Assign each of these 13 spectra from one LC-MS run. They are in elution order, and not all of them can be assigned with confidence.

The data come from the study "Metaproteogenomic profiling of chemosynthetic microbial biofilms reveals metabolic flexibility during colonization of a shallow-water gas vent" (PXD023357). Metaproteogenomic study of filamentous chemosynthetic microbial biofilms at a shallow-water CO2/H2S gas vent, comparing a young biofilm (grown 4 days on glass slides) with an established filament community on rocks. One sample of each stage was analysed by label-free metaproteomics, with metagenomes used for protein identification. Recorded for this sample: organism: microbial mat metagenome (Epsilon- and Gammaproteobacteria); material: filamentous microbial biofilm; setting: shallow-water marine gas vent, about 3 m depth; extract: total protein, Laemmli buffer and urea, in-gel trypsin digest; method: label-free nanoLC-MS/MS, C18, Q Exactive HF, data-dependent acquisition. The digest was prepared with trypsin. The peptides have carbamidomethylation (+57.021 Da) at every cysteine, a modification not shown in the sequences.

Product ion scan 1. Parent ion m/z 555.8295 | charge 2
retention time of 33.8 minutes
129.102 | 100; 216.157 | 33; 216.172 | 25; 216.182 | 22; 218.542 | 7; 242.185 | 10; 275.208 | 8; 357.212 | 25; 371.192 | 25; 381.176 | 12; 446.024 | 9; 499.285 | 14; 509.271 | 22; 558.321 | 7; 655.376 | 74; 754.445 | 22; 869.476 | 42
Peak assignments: y2 +KK at 275.208, y5 +GPE at 558.321, y6 +P at 655.376, y7 +V at 754.445, y8 +D at 869.476, y9++ +K at 499.285, b2 +LK at 242.185, b3 +D at 357.212, y1-H2O at 129.102, internal PGPE at 381.176, internal PGPEK at 509.271
Proposed peptide: LKDVPGPEKK
Confidence: very high, 98%
Measured neutral mass: 1109.644 Da

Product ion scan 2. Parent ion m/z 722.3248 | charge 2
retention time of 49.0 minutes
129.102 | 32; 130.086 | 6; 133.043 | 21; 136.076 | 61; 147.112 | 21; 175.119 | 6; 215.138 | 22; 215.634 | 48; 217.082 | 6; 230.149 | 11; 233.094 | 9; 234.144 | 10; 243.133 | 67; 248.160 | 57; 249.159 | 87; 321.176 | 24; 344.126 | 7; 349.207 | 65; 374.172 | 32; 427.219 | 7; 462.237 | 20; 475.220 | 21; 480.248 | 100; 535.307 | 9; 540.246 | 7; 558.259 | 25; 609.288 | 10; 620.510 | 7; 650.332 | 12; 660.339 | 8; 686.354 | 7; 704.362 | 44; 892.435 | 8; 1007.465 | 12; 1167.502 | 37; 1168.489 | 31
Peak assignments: y1 +K at 147.112, y2 +S at 234.144, y3 +S at 321.176, y5 +TI at 535.307, y6 +D at 650.332, y8 +NQ at 892.435, y9 +D at 1007.465, y10 +C at 1167.502, y1-H2O at 129.102, y1-NH3 at 130.086, a2 at 249.159, immonium C(cam) at 133.043, immonium Y at 136.076
Proposed peptide: YICDNQDTISSK
Confidence: very high, 99%
Measured neutral mass: 1442.635 Da

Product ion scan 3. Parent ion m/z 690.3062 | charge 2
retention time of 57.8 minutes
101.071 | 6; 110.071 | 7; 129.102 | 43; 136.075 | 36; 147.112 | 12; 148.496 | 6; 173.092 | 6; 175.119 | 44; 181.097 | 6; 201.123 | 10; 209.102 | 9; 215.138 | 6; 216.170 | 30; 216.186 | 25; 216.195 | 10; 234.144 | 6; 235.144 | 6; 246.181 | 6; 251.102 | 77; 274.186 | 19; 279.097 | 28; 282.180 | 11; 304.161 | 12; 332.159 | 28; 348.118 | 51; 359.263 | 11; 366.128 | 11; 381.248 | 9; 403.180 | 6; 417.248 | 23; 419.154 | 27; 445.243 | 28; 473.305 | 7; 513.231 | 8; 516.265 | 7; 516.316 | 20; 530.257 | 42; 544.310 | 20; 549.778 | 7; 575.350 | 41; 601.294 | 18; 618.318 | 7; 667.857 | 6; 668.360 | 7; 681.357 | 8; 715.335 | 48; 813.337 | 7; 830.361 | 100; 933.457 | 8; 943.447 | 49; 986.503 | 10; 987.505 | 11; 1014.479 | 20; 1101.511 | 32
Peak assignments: y1 +R at 175.119, y2 +E at 304.161, y4 +PE at 530.257, y5 +A at 601.294, y6 +N at 715.335, y7 +D at 830.361, y8 +I at 943.447, y9 +A at 1014.479, y10 +S at 1101.511, b2 +DY at 279.097, b3 +S at 366.128, y4-NH3 at 513.231, y7-NH3 at 813.337, b3-H2O at 348.118, b4-H2O at 419.154, a2 at 251.102, immonium Y at 136.075
Proposed peptide: DYSAIDNAPEER
Confidence: moderate, 70%
Other contenders: DYASIDNAPEER, very low, 5%
Two adjacent residues could be the other way round.
Measured neutral mass: 1378.598 Da

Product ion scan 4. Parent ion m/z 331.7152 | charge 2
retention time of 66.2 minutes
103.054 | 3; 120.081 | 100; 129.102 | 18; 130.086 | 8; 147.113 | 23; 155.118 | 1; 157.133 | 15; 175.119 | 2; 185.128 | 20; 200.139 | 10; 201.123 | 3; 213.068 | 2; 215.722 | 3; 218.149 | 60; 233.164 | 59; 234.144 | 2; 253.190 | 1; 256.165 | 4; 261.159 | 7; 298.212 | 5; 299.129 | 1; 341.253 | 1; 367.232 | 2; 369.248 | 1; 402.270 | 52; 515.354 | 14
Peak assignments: none
Proposed peptide: unknown
Measured neutral mass: 661.416 Da

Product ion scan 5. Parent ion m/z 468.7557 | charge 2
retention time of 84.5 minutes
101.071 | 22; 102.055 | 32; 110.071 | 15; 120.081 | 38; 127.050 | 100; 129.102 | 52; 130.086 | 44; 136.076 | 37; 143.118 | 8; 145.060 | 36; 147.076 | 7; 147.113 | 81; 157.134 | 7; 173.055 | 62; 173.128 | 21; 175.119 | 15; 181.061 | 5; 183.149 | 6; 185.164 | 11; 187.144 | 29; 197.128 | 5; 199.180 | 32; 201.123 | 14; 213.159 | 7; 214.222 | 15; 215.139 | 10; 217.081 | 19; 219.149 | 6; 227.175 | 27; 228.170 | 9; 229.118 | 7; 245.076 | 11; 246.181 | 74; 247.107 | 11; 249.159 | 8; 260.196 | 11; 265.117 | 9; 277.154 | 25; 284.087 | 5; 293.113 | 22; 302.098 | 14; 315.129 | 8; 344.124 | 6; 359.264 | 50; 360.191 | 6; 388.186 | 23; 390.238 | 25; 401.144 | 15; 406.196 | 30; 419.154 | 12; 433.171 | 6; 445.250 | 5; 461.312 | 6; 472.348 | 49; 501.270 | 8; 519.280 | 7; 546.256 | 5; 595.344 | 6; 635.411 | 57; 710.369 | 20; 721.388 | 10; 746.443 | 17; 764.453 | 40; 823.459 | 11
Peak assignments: y1 +K at 147.113, y2 +V at 246.181, y3 +L at 359.264, y4 +L at 472.348, y5 +Y at 635.411, y6 +E at 764.453, b2 +GD at 173.055, b3 +E at 302.098, y1-H2O at 129.102, y1-NH3 at 130.086, y2-H2O at 228.170, y6-H2O at 746.443, b3-H2O at 284.087, a2 at 145.060, internal LV-CO at 185.164, internal LL-CO at 199.180, internal LV at 213.159, internal DE-CO at 217.081, internal LL at 227.175, internal DE at 245.076, internal YL-CO at 249.159, internal EY-CO at 265.117, internal YL at 277.154, internal EY at 293.113, internal EYL-H2O at 388.186, internal YLL at 390.238, internal EYL at 406.196, internal EYLL at 519.280, immonium E at 102.055, immonium Y at 136.076
Proposed peptide: GDEYLLVK
Confidence: very high, 98%
Measured neutral mass: 935.497 Da

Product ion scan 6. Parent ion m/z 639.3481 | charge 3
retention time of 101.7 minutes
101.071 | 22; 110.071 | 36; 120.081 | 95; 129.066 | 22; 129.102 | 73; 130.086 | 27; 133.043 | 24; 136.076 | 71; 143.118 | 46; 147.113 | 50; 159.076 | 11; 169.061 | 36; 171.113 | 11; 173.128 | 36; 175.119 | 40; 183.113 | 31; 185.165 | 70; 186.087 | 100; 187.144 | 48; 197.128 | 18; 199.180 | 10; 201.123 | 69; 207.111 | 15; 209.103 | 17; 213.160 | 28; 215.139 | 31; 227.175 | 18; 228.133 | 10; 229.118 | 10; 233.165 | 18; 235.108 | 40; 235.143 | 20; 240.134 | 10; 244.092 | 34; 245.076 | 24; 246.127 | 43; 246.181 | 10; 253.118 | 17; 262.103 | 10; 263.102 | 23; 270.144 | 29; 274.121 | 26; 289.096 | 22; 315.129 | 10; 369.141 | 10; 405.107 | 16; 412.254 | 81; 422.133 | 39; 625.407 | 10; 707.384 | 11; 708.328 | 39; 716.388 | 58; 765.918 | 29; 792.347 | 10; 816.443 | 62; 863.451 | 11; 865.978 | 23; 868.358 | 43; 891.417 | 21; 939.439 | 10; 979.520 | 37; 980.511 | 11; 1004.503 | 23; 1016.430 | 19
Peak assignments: y1 +K at 147.113, y2 +V at 246.181, y3++ +V at 173.128, y14++ at 716.388, y15++ +V at 765.918, y16++ +T at 816.443, y17++ +V at 865.978, b2 +GQ at 186.087, y1-H2O at 129.102, y1-NH3 at 130.086, y14-H2O++ at 707.384, b2-NH3 at 169.061, internal GGL at 228.133, immonium Q at 101.071
Proposed peptide: GQVTVETDGGLKTGLDVVK
Confidence: high, 90%
Measured neutral mass: 1915.022 Da

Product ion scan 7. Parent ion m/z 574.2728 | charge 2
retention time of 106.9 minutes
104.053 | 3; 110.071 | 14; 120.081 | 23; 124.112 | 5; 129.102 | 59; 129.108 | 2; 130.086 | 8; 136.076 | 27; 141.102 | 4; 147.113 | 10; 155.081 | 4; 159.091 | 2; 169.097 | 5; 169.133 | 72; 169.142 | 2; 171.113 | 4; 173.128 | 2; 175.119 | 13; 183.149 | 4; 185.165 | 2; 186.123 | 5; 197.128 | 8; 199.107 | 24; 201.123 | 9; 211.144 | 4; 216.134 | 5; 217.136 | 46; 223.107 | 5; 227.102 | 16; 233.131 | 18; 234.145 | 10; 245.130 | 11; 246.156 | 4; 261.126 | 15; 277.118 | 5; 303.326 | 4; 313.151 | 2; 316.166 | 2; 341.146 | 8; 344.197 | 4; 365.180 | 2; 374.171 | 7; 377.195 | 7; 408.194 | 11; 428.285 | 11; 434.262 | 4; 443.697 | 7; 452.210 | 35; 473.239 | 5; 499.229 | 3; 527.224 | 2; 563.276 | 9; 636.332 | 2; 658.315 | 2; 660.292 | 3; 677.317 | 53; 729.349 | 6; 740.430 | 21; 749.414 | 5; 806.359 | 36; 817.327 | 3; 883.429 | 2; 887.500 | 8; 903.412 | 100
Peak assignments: y1 +R at 175.119, y2 +A at 246.156, y3 +M at 377.195, y4 +W at 563.276, y5 +N at 677.317, y6 +E at 806.359, y7 +P at 903.412, y7++ at 452.210, b2 +LM at 245.130, y5-NH3 at 660.292, y7-NH3++ at 443.697, a2 at 217.136, internal PE-CO at 199.107, internal PE at 227.102, internal PEN at 341.146, internal PENW at 527.224, immonium M at 104.053, immonium W at 159.091
Proposed peptide: LMPENWMAR
Confidence: very high, 99%
Measured neutral mass: 1146.531 Da

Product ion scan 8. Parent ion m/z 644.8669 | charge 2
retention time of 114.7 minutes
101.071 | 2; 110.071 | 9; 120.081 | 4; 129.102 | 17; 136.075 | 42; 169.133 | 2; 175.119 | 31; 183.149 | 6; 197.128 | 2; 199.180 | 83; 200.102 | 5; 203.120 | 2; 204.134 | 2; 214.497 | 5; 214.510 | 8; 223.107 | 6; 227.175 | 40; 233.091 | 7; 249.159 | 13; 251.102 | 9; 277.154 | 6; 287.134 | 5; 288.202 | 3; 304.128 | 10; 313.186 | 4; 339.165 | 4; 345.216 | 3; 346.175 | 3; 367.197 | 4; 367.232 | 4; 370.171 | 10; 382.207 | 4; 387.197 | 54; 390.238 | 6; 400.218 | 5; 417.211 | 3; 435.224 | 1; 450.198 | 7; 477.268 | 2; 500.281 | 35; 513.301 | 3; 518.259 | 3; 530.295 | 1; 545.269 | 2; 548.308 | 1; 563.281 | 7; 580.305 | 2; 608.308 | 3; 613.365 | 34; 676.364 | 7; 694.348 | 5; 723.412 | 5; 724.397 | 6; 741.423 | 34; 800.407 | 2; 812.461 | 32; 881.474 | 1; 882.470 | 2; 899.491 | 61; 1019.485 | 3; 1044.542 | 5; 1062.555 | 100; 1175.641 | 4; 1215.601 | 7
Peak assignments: y1 +R at 175.119, y3 +PD at 387.197, y4 +I at 500.281, y5 +I at 613.365, y6 +Q at 741.423, y7 +A at 812.461, y8 +S at 899.491, y9 +Y at 1062.555, y10 +L at 1175.641, b2 +LL at 227.175, b3 +Y at 390.238, b4 +S at 477.268, b5 +A at 548.308, b6 +Q at 676.364, y3-NH3 at 370.171, y6-H2O at 723.412, y6-NH3 at 724.397, y8-H2O at 881.474, y8-NH3 at 882.470, y9-H2O at 1044.542, b5-H2O at 530.295, a2 at 199.180, internal AQ at 200.102, internal YS-CO at 223.107, internal YS-H2O at 233.091, internal LY-CO at 249.159, internal YS at 251.102, internal LY at 277.154, internal SAQ at 287.134, internal AQI at 313.186, internal SAQI at 400.218, internal LYSA at 435.224, internal YSAQ at 450.198, immonium Q at 101.071, immonium Y at 136.075
Proposed peptide: LLYSAQIIPDR
Confidence: low, 50%
Other contenders: LIYSAQIIPDR, low, 50%
These differ only by I and L, which have the same mass.
Measured neutral mass: 1287.719 Da

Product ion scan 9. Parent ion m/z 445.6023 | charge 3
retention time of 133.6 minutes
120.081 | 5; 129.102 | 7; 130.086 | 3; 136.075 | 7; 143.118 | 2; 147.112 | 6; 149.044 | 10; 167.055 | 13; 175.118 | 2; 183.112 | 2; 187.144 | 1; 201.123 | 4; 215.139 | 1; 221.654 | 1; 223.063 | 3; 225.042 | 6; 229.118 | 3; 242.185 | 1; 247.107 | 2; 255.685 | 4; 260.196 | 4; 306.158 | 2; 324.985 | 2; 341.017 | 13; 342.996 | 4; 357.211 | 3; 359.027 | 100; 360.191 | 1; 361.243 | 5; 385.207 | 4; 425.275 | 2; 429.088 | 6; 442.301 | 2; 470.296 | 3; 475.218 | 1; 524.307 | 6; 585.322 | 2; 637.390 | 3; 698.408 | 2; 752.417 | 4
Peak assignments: y1 +K at 147.112, y2 +L at 260.196, y3 +T at 361.243, y4 +Y at 524.307, y5 +L at 637.390, y6 +D at 752.417, b2 +IK at 242.185, b3 +D at 357.211, b4 +I at 470.296, b6 +LD at 698.408, y1-H2O at 129.102, y1-NH3 at 130.086, a4 at 442.301, immonium Y at 136.075
Proposed peptide: IKDILDLYTLK
Confidence: very high, 99%
Measured neutral mass: 1333.785 Da

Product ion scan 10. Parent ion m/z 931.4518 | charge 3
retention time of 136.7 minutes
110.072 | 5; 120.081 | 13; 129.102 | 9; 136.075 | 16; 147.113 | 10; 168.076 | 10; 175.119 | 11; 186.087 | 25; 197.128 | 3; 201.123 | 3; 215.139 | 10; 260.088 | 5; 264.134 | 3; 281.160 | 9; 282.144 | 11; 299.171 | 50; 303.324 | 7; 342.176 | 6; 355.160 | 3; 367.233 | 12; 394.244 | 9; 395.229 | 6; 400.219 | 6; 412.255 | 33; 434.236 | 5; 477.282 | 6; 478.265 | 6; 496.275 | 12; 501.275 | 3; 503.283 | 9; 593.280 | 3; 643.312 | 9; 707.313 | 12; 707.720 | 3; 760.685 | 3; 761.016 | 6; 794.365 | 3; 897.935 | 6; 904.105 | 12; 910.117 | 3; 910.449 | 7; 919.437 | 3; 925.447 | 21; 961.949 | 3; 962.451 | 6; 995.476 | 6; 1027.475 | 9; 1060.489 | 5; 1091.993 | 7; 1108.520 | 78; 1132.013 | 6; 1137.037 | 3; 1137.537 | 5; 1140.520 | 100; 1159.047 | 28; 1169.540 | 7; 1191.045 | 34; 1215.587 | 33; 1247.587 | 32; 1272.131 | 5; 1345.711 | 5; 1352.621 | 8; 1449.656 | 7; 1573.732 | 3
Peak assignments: y1 +R at 175.119, y6 at 707.313, y16++ at 961.949, y17++ +M at 1027.475, y18++ +E at 1091.993, y19++ +P at 1140.520, y20++ +T at 1191.045, y21++ +I at 1247.587, b2 +QG at 186.087, b3 +I at 299.171, b4 +I at 412.255, y6-CH4SO at 643.312, y17-CH4SO++ at 995.476, y19-CH4SO++ at 1108.520, y19-NH3++ at 1132.013, y20-CH4SO++ at 1159.047, y21-CH4SO++ at 1215.587, b2-H2O at 168.076, b3-H2O at 281.160, b3-NH3 at 282.144, b4-H2O at 394.244, b4-NH3 at 395.229, b5-NH3 at 496.275, precursor-CH4SO+++ at 910.117, precursor-H2O+++ at 925.447, internal IT-H2O at 197.128, internal IT at 215.139, immonium F at 120.081, precursor-CH4SO+++ isotope at 910.449, y16++ isotope at 962.451
Proposed peptide: QGIITPEMEFIAIRENQDAAM(ox)NER
Confidence: high, 90%
Measured neutral mass: 2791.334 Da

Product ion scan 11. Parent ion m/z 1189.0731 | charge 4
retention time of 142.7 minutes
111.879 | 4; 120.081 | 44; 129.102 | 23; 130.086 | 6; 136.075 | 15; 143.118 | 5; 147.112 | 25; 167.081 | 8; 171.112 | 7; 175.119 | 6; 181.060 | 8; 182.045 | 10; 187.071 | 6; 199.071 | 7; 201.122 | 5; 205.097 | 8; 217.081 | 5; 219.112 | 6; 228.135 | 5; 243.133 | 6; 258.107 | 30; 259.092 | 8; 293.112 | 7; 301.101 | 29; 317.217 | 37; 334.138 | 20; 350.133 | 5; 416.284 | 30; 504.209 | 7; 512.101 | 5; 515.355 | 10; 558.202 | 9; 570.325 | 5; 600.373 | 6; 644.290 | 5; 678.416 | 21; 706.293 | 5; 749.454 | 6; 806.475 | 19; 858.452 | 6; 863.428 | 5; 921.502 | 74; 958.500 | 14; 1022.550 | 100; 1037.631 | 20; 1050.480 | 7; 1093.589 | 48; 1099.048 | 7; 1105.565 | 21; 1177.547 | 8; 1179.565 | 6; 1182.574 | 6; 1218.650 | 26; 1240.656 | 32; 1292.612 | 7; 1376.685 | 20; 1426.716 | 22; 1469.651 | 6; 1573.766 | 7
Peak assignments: none
Proposed peptide: no reliable match
Measured neutral mass: 4752.263 Da

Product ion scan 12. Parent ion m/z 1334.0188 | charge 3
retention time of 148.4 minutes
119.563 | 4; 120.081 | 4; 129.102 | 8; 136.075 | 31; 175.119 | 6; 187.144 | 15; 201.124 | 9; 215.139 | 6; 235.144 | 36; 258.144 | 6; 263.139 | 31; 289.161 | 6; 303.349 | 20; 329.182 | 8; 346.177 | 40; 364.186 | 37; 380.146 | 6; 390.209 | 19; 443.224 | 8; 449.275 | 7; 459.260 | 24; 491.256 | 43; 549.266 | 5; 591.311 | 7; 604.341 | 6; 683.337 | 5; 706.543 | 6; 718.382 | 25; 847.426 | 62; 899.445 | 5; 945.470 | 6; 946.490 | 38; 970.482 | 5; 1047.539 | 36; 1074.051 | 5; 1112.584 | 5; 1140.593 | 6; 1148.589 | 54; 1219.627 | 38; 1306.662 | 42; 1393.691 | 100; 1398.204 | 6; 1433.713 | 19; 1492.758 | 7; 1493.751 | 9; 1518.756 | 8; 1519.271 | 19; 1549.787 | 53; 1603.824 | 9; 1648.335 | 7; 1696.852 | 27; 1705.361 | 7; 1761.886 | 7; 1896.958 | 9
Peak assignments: none
Proposed peptide: unknown
Measured neutral mass: 3999.035 Da

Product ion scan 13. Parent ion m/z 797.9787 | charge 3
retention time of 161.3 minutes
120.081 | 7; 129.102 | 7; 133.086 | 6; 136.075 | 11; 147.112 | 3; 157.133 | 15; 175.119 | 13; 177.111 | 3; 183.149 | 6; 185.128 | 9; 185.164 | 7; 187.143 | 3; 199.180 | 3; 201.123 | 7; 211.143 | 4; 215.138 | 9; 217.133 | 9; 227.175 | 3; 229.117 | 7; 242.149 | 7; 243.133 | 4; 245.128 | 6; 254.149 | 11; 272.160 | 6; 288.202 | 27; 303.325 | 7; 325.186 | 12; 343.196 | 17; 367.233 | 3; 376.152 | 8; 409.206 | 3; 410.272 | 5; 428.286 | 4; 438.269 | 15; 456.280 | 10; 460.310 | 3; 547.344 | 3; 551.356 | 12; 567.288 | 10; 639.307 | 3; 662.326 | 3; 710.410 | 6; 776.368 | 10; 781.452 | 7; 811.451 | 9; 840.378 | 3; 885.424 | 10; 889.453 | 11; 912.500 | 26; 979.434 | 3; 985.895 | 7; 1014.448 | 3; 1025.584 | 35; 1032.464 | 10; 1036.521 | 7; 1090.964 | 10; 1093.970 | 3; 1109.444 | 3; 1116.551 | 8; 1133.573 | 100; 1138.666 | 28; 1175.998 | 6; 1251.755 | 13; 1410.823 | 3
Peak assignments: none
Proposed peptide: none found
Measured neutral mass: 2390.914 Da